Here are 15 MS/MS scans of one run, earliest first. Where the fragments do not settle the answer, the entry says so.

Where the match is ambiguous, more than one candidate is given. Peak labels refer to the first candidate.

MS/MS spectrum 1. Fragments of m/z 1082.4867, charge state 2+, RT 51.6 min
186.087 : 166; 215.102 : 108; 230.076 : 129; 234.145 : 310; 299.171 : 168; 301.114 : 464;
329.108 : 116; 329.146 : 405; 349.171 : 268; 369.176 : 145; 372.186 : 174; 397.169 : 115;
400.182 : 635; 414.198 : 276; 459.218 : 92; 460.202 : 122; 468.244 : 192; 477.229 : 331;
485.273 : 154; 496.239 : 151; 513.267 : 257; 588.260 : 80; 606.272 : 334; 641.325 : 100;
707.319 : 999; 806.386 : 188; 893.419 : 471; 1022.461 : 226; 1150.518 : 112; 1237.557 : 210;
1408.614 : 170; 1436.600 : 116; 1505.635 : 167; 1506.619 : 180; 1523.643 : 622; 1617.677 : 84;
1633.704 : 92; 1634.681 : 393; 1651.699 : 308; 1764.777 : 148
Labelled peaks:
186.087	internal-NA
215.102	b2
230.076	internal-DN
234.145	y2
299.171	internal-NAL
301.114	internal-DNA
329.146	b3
349.171	y3
372.186	a4
400.182	b4
414.198	internal-DNAL
459.218	y4-H2O
460.202	y4-NH3
477.229	y4
485.273	a5
496.239	b5-NH3
513.267	b5
588.260	y5-H2O
606.272	y5
641.325	b6
707.319	y6
806.386	y7
893.419	y8
1022.461	y9
1150.518	y10
1237.557	y11
1408.614	y13
1505.635	y14-H2O
1506.619	y14-NH3
1523.643	y14
1633.704	y15-H2O
1634.681	y15-NH3
1651.699	y15
1764.777	y16
Candidate sequences:
* VDNALQS[+27.9949]GNSQESVTEQDSK [90%]
Observed mass: 2162.959 Da

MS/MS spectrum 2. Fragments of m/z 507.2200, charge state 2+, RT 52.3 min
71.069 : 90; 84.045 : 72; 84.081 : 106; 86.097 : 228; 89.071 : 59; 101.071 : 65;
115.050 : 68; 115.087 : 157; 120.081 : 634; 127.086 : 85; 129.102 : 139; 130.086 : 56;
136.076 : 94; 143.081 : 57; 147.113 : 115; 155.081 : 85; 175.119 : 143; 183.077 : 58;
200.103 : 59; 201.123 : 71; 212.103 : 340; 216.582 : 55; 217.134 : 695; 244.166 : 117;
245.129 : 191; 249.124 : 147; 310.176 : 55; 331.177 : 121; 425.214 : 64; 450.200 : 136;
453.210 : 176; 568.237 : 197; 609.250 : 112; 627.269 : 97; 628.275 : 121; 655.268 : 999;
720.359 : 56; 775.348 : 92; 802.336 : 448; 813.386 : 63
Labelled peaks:
115.050	b2
120.081	imm. F
127.086	internal-GP-CO
136.076	imm. Y
155.081	internal-GP
175.119	y1
212.103	b3
217.134	internal-PF-CO
245.129	internal-PF
450.200	y7++
453.210	y3
568.237	y4
655.268	y5
802.336	y6
Candidate sequences:
* GGPFSDS[+27.9949]YR [85%]
From protein: Carbonic anhydrase 1 (CA1, P00915)
Species: Homo sapiens
Observed mass: 1012.425 Da

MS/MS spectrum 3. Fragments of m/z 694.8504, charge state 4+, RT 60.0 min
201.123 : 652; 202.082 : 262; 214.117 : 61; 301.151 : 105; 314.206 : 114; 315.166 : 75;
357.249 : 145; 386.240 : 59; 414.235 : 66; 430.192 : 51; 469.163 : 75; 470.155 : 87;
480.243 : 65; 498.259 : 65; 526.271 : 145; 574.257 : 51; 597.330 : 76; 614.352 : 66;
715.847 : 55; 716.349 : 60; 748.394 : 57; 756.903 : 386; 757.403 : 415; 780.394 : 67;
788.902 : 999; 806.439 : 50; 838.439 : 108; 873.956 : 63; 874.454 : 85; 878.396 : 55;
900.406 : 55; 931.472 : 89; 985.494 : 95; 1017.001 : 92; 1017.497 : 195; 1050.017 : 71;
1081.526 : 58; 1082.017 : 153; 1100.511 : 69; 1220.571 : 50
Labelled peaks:
201.123	b2
202.082	internal-SN
214.117	internal-NV
301.151	internal-SNV
314.206	b3
315.166	internal-LSN
357.249	y3
414.235	internal-LSNV
430.192	internal-SNVE
498.259	b5-NH3
526.271	y13+++
597.330	b6-NH3
614.352	b6
756.903	y13-CH4SO++
757.403	y13-CH4SO++ M+1
780.394	y13-NH3++
788.902	y13++
806.439	y14-CH4SO++
838.439	y14++
873.956	y15++
874.454	y15++ M+1
931.472	y16++
985.494	y18-CH4SO++
1017.497	y18++
1050.017	y19-CH4SO++
1082.017	y19++
Candidate sequences:
* SLLSNVEGDN[+0.9840]AVPM[+15.9949]QHNNRPTQPLK [75%]
Observed mass: 2775.372 Da

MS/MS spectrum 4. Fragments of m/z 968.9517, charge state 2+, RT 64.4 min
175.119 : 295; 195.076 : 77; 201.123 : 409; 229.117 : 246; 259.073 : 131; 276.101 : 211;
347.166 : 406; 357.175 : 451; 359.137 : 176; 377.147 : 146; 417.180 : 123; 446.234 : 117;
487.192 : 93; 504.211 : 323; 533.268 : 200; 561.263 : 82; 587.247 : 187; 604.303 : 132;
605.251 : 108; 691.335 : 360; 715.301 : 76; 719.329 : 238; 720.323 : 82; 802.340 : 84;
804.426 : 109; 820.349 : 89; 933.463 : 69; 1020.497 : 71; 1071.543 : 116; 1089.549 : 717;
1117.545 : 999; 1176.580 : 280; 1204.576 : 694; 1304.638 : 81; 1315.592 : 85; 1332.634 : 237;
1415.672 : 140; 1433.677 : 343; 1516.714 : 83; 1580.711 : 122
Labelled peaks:
175.119	y1
201.123	a2
229.117	b2
276.101	internal-QM[+15.9949]
347.166	y3
357.175	b3
359.137	internal-QM[+15.9949]T-H2O
377.147	internal-QM[+15.9949]T
446.234	y4
504.211	b4
533.268	y5
587.247	b5-H2O
604.303	y6
691.335	y7
715.301	b6-H2O
802.340	b7-H2O
804.426	y8
820.349	b7
933.463	y9
1020.497	y10
1117.545	y11
1204.576	y12
1332.634	y13
1415.672	y14-H2O
1433.677	y14
1516.714	y15-CH4SO
1580.711	y15
Candidate sequences:
* DIQM[+15.9949]TQSPST[+27.9949]LSASVGDR [80%]
* DIQM[+15.9949]TQSPS[+27.9949]TLSASVGDR [5%]
These differ only in where the modification sits.
Observed mass: 1935.889 Da

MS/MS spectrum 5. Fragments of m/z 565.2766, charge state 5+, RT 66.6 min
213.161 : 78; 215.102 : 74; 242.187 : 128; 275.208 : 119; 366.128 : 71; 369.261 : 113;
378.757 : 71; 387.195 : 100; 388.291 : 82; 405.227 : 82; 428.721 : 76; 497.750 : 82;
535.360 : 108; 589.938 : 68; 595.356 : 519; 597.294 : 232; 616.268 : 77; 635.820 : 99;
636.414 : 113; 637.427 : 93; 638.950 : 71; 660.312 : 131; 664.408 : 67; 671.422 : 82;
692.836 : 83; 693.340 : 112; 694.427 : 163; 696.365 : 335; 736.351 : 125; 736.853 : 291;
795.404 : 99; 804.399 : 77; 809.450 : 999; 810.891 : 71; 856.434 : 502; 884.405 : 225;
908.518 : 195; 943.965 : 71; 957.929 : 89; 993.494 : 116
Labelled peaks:
213.161	b2
215.102	internal-VD
242.187	internal-LK
275.208	y2
369.261	b3
388.291	y3
405.227	b7++
535.360	y4
589.938	y14+++
595.356	b5
638.950	y15+++
664.408	y5
694.427	b6
809.450	b7
884.405	y14++
908.518	b8
957.929	y15++
Candidate sequences:
* LVRPEVDVM[+15.9949]C[+57.0215]TAFHDNEET[+27.9949]FLKK [50%]
* LVRPEVDVM[+15.9949]C[+57.0215]T[+27.9949]AFHDNEETFLKK [35%]
These differ only in where the modification sits.
From protein: Albumin (ALB, P02768)
Species: Homo sapiens
Observed mass: 2821.347 Da

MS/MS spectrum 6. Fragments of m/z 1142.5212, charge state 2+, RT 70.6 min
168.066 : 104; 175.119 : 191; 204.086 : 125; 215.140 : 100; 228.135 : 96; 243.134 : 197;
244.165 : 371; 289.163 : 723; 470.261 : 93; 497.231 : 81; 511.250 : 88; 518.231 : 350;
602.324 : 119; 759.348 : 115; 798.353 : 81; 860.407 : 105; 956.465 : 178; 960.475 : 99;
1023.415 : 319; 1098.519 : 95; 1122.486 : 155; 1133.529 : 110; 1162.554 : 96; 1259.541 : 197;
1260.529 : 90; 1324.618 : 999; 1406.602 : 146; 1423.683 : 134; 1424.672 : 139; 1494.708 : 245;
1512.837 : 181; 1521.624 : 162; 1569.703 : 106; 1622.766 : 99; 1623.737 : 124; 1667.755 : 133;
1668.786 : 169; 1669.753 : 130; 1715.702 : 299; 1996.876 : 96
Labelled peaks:
175.119	y1
215.140	a2
228.135	internal-IN
243.134	b2
289.163	y2
470.261	b4
518.231	y4
1023.415	y8
1122.486	y9
1133.529	precursor-H2O++
1162.554	b10
1259.541	y10
1406.602	y11
1521.624	y12
1715.702	y14
Candidate sequences:
* EIINVGHS[+27.9949]FHVNFEDNDNR [90%]
From protein: Carbonic anhydrase 1 (CA1, P00915)
Species: Homo sapiens
Observed mass: 2283.028 Da

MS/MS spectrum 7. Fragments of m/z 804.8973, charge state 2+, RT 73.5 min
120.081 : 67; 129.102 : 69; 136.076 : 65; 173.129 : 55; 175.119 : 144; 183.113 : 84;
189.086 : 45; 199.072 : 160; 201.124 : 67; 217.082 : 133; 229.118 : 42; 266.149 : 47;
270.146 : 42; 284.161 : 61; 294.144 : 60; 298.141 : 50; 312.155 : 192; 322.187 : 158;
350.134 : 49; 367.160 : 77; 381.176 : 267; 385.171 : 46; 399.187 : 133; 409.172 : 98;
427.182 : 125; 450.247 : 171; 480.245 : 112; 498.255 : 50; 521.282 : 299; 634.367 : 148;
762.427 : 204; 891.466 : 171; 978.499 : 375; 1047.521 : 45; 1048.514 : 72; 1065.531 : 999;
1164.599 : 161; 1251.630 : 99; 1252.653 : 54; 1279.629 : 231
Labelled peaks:
120.081	imm. F
173.129	internal-SI-CO
175.119	y1
183.113	internal-SI-H2O
189.086	a2
199.072	b2-H2O
201.124	internal-SI
217.082	b2
229.118	internal-IS[+27.9949]
312.155	b3-H2O
322.187	y2
427.182	b4-H2O
450.247	y3
521.282	y4
634.367	y5
762.427	y6
891.466	y7
978.499	y8
1047.521	y9-H2O
1048.514	y9-NH3
1065.531	y9
1164.599	y10
1279.629	y11
Candidate sequences:
* ESIS[+27.9949]VSSEQLAQFR [90%]
From protein: Carbonic anhydrase 1 (CA1, P00915)
Species: Homo sapiens
Observed mass: 1607.780 Da

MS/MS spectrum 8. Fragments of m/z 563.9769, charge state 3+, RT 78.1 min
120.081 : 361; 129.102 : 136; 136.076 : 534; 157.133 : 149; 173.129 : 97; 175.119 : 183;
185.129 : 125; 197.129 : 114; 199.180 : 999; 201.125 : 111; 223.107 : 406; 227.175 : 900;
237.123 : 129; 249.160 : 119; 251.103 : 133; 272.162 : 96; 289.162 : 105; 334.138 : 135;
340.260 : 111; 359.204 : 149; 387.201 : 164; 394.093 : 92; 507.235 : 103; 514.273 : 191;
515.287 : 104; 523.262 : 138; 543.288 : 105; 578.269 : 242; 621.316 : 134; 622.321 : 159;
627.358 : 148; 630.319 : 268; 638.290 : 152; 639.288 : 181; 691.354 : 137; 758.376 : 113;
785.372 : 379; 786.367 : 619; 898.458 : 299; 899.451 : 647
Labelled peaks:
136.076	imm. Y
175.119	y1
199.180	a2
227.175	b2
340.260	b3
387.201	y3
523.262	y10++
543.288	y5
630.319	y6
758.376	y7
Candidate sequences:
* LLIYAASSLQSGVPS[+27.9949]R [55%]
* LLIYAASSLQS[+27.9949]GVPSR [30%]
These differ only in where the modification sits.
Observed mass: 1688.909 Da

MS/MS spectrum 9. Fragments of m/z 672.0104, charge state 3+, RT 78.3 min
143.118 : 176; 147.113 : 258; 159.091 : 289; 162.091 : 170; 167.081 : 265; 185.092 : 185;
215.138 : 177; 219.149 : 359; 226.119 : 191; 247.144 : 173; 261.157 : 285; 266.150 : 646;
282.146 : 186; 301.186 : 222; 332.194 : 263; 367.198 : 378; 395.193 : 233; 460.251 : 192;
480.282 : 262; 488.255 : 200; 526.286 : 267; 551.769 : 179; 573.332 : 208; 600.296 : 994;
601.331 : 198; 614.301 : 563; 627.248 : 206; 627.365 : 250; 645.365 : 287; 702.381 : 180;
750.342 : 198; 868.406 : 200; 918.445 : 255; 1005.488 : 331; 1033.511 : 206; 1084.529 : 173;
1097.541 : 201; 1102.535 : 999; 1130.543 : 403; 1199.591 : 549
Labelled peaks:
147.113	y1
167.081	internal-PS-H2O
185.092	internal-PS
215.138	internal-TL
261.157	y2
282.146	internal-PPS
332.194	y3
460.251	y4
526.286	internal-PS[+27.9949]VTL
551.769	y10++
573.332	y5
600.296	y11++
702.381	y6
918.445	y8
1005.488	y9
1084.529	y10-H2O
1102.535	y10
1199.591	y11
Candidate sequences:
* AAPS[+27.9949]VTLFPPSSEELQANK [35%]
* [+27.9949]-AAPSVTLFPPSSEELQANK [30%]
* AAPSVT[+27.9949]LFPPSSEELQANK [25%]
These differ only in where the modification sits.
Observed mass: 2013.009 Da

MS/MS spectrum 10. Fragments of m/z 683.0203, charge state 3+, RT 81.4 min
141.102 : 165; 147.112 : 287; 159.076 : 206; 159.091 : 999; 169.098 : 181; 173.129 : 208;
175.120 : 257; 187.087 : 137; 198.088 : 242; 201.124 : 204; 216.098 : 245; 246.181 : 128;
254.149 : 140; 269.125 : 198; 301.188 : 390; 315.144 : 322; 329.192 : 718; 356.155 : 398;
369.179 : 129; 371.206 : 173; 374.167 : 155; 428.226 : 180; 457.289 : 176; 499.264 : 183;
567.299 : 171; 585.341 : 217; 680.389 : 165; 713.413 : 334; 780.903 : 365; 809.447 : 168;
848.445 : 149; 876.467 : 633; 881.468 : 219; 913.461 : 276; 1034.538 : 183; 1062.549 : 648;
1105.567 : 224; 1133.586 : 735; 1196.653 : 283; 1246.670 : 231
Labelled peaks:
147.112	y1
159.076	b2
159.091	imm. W
269.125	b3-H2O
301.188	y3
356.155	b4-H2O
371.206	internal-WLA
374.167	b4
780.903	y13++
913.461	b16-H2O++
1034.538	y8
1105.567	y9
Candidate sequences:
* ASQSIS[-18.0106]SWLAWYQQKPGK [20%]
* ASQSISS[-18.0106]WLAWYQQKPGK [20%]
These differ only in where the modification sits.
Observed mass: 2046.039 Da

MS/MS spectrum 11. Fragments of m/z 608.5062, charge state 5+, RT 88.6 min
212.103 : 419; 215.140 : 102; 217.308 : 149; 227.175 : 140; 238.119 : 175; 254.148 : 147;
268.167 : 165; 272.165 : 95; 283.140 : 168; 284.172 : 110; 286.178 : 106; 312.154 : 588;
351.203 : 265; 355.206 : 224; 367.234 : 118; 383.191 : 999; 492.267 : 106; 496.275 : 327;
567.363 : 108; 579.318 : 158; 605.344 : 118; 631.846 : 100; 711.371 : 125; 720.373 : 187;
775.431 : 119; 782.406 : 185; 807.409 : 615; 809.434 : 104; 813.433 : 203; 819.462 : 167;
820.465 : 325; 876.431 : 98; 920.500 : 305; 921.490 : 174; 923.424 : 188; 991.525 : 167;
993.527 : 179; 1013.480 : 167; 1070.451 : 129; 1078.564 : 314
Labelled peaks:
212.103	internal-PN
215.140	internal-LT
268.167	internal-ALT-H2O
283.140	internal-PNA
284.172	y2
286.178	internal-ALT
312.154	b3
355.206	y3
383.191	b4
492.267	y4
496.275	b5
579.318	b6-H2O
605.344	y5
631.846	y12++
711.371	b7
720.373	y6
782.406	b8
807.409	y7
920.500	y8
991.525	y9
1078.564	y10
Candidate sequences:
* [+26.0157]-VADALTNAVAHVDDM[+15.9949]PNALSALSDLHAHK [80%]
* [+26.0157]-VADALTNAVAH[+15.9949]VDDMPNALSALSDLHAHK [5%]
These differ only in where the modification sits.
From protein: Hemoglobin subunit alpha (HBA1, P69905)
Species: Homo sapiens
Observed mass: 3037.495 Da

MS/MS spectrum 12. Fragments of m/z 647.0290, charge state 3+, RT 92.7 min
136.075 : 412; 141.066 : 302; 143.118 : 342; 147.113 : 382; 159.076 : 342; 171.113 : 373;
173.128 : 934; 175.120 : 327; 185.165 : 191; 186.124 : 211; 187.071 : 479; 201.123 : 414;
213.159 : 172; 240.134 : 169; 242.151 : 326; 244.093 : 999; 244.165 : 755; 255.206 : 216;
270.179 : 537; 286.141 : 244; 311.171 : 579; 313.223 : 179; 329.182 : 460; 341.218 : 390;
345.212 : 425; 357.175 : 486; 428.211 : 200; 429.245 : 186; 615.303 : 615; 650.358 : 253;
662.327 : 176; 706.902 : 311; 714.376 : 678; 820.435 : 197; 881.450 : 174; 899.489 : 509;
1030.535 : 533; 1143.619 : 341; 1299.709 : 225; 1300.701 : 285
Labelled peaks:
143.118	internal-GL-CO
147.113	y1
159.076	a2
171.113	internal-GL
185.165	internal-VI-CO
187.071	b2
213.159	internal-VI
242.151	internal-GLA
244.093	b3
244.165	y2
270.179	internal-VIG
286.141	internal-DGL
329.182	a4
341.218	internal-GLAV
357.175	b4
428.211	b5
429.245	y4
615.303	y6
650.358	y12++
706.902	y13++
714.376	y7
899.489	y8
1030.535	y9
1143.619	y10
1299.709	y12
Candidate sequences:
* ADGLAVIGVLMK[+57.0215]VGEANPK [90%]
From protein: Carbonic anhydrase 1 (CA1, P00915)
Species: Homo sapiens
Observed mass: 1938.065 Da

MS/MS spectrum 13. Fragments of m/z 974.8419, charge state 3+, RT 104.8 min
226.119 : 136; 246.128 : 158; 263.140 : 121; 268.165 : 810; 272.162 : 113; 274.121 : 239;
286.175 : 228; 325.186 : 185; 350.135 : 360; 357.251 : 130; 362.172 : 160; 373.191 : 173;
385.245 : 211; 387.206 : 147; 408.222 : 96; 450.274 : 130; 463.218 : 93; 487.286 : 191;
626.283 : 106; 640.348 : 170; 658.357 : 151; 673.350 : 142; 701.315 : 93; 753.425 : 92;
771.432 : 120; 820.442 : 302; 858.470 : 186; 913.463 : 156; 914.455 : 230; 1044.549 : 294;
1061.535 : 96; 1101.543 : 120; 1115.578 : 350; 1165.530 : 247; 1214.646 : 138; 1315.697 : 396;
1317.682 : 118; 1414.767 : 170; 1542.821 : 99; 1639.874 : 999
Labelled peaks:
226.119	internal-PGA
246.128	internal-C[+57.0215]L-CO
268.165	b3-H2O
272.162	internal-AVT
274.121	internal-C[+57.0215]L
286.175	b3
325.186	internal-PGAV
350.135	internal-SDF
357.251	a4
373.191	internal-LVC[+57.0215]
385.245	b4
387.206	internal-C[+57.0215]LI
463.218	internal-ISDF
487.286	y5
640.348	b6-H2O
658.357	b6
673.350	y7
753.425	b7-H2O
820.442	y16++
858.470	b8
1044.549	y9
1115.578	y10
1214.646	y11
1315.697	y12
1414.767	y13
1542.821	y15
1639.874	y16
Candidate sequences:
* ATLVC[+57.0215]LISDFYPGAVTVAWK[+57.0215]ADGSPVK [75%]
Observed mass: 2921.504 Da

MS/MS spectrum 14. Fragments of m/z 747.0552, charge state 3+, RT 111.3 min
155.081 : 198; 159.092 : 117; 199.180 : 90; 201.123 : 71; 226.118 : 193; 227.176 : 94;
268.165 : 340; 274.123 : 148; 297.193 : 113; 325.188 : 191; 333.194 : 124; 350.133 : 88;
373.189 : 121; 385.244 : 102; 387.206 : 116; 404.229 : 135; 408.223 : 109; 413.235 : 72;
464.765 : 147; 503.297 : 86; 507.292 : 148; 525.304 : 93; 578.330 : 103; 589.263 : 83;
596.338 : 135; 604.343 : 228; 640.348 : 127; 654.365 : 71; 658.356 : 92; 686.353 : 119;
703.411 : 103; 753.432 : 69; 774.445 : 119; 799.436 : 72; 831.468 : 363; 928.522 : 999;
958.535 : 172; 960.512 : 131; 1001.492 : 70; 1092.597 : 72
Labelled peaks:
155.081	b2-H2O
159.092	imm. W
199.180	internal-LI-CO
201.123	internal-VT
226.118	internal-PGA
227.176	internal-LI
268.165	b3-H2O
274.123	internal-C[+57.0215]L
325.188	internal-PGAV
333.194	y2
373.189	internal-LVC[+57.0215]
385.244	b4
387.206	internal-C[+57.0215]LI
404.229	y3
464.765	y9++
503.297	y4
525.304	internal-PGAVTV
604.343	y5
640.348	b6-H2O
658.356	b6
703.411	y6
753.432	b7-H2O
774.445	y7
831.468	y8
928.522	y9
1001.492	b9
Candidate sequences:
* ATLVC[+57.0215]LIS[+27.9949]DFYPGAVTVAWK [80%]
Observed mass: 2238.144 Da

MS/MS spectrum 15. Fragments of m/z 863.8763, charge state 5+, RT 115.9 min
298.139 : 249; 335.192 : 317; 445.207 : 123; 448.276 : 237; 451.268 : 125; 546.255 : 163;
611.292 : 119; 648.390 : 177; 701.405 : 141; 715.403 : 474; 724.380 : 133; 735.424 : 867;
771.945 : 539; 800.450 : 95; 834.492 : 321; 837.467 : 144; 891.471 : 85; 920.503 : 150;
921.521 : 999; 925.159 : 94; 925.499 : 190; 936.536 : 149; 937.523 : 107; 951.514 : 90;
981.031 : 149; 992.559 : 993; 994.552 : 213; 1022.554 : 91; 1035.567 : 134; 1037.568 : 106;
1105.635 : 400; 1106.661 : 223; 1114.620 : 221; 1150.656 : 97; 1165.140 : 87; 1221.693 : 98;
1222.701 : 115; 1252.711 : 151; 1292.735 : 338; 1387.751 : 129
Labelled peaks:
298.139	internal-PAE
335.192	y3
445.207	internal-PAEF
448.276	y4
451.268	b4
546.255	internal-PAEFT
611.292	b5
648.390	y6
715.403	b13++
724.380	b6
735.424	y7
771.945	b14++
834.492	y8
837.467	b7
920.503	b17++
921.521	y9
925.159	y26+++
925.499	y26+++ M+1
936.536	b8
981.031	y18++
992.559	y10
1035.567	b19-H2O++
1037.568	b9
1105.635	y11
1114.620	y21++
1150.656	b10
1165.140	y22++
1221.693	b11
1222.701	b11 M+1
1252.711	y12
1292.735	b12
Candidate sequences:
* LLSHC[+57.0215]LLVTLAAHLPAEFTPAVH[+57.0215]ASLDKFLASVSTVLTSK [35%]
* LLSHC[+57.0215]LLVTLAAHLPAEFTPAVHASLDK[+57.0215]FLASVSTVLTSK [25%]
* LLSHC[+57.0215]LLVTLAAHLPAEFTPAVHASLD[+57.0215]KFLASVSTVLTSK [15%]
These differ only in where the modification sits.
Observed mass: 4314.345 Da

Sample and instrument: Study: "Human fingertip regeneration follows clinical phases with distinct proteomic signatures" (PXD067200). This sample is of Homo sapiens origin. Conditions of this sample: material: wound fluid; clinical group: fingertip amputation wound; treatment: silicone finger cap. Proteins were subjected to digestion with trypsin. Data were collected on Q Exactive HF.